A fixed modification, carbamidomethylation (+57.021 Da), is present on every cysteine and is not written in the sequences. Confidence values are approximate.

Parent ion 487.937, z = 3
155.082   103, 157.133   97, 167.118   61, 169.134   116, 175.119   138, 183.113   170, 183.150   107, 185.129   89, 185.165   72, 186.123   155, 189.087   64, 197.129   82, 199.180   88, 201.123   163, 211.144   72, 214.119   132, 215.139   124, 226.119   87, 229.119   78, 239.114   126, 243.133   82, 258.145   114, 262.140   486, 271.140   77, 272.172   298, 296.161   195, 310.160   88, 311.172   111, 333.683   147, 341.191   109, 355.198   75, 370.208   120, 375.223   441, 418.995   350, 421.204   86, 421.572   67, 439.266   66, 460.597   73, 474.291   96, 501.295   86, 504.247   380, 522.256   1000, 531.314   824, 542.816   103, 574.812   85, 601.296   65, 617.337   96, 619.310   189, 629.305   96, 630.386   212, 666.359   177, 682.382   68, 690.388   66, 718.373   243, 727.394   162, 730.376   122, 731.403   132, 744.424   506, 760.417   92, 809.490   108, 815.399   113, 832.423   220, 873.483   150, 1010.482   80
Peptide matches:
#1 KEYTPVNVGVIDK [near certain]
Mods: none | Matched intensity: 60% | Bonds covered: 10 of 12 | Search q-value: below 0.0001 | Protein's organism: Aquifex aeolicus | Order not fixed by the main ion series: K1-E2, D12-K13
Assignments:
| m/z | ion |
|---|---|
| 169.134 | int PV-CO |
| 186.123 | int VN-CO |
| 197.129 | int PV |
| 201.123 | int ID-CO |
| 214.119 | int VN |
| 229.119 | int ID |
| 258.145 | b2 |
| 262.140 | y2 |
| 271.140 | int NVG |
| 310.160 | b5 2+ |
| 311.172 | int PVN |
| 370.208 | int VNVG |
| 375.223 | y3 |
| 421.204 | b3 |
| 474.291 | y4 |
| 504.247 | b4-H2O |
| 522.256 | b4 |
| 531.314 | y5 |
| 601.296 | b5-H2O |
| 619.310 | b5 |
| 630.386 | y6 |
| 718.373 | b6 |
| 727.394 | y7-NH3 |
| 731.403 | prec 2+ |
| 744.424 | y7 |
| 815.399 | b7-NH3 |
| 832.423 | b7 |

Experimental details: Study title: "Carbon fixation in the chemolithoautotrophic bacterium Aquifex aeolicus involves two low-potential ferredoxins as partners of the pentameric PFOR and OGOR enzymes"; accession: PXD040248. The sample derives from Aquifex aeolicus. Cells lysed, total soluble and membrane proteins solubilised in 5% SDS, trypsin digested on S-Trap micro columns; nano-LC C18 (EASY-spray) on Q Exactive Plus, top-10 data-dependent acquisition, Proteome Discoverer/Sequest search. Conditions of this sample: strain: VF5; material: cells; medium: SME mineral medium with thiosulfate under H2/CO2; time: late exponential phase; extract: total protein extract (5% SDS), S-Trap digestion. Protein cleavage by trypsin. The technique used to fragment the peptides was HCD.